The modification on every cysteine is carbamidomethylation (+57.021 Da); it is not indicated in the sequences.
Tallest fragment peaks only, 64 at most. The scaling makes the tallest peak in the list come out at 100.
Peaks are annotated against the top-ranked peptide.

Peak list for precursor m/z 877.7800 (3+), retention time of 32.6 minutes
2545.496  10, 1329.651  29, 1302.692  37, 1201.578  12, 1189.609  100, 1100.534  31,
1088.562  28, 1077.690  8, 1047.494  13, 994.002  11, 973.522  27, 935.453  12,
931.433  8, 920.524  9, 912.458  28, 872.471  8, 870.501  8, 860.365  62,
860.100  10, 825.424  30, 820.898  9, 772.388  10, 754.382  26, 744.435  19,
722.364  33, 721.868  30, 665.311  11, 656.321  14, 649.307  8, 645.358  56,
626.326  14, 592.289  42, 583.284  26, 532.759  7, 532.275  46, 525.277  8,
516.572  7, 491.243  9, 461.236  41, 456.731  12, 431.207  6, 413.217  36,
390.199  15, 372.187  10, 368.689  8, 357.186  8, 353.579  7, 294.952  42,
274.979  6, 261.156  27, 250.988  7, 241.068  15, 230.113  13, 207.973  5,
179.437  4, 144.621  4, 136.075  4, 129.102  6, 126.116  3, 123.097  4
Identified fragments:
m/z 261.156: y(2)
m/z 390.199: y(3)
m/z 461.236: y(4)
m/z 532.275: y(5)
m/z 645.358: y(6)
m/z 744.435: y(7)
m/z 872.471: y(8)
m/z 973.522: y(9)
m/z 1088.562: y(10)
m/z 1189.609: y(11)
m/z 1302.692: y(12)
m/z 357.186: b(3)
m/z 525.277: b(5)
m/z 626.326: b(6)
m/z 754.382: b(7)
m/z 825.424: b(8)
m/z 413.217: b(8)(2+)
m/z 912.458: b(9)
m/z 456.731: b(9)(2+)
m/z 1100.534: b(11)
m/z 1201.578: b(12)
m/z 1329.651: b(13)
m/z 665.311: b(13)(2+)
m/z 721.868: b(14)(2+)
m/z 772.388: b(15)(2+)
m/z 994.002: b(19)(2+)
m/z 129.102: y(1)-H2O
m/z 372.187: y(3)-H2O
m/z 368.689: b(7)-H2O(2+)
m/z 491.243: b(10)-H2O(2+)
m/z 592.289: b(12)-H2O(2+)
m/z 656.321: b(13)-H2O(2+)
m/z 820.898: b(16)-H2O(2+)
m/z 935.453: b(18)-H2O(2+)
m/z 230.113: TQ internal
m/z 722.364: b(14)(2+) M+1
Top hit: REAPATQASSTTQLTDTQVLAAENK
Confidence: 0.99
Runners-up: none
Mass error: +1.3 ppm; Intensity explained: 75%

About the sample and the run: Sampled organism(s): Homo sapiens. The method of fragmentation was HCD.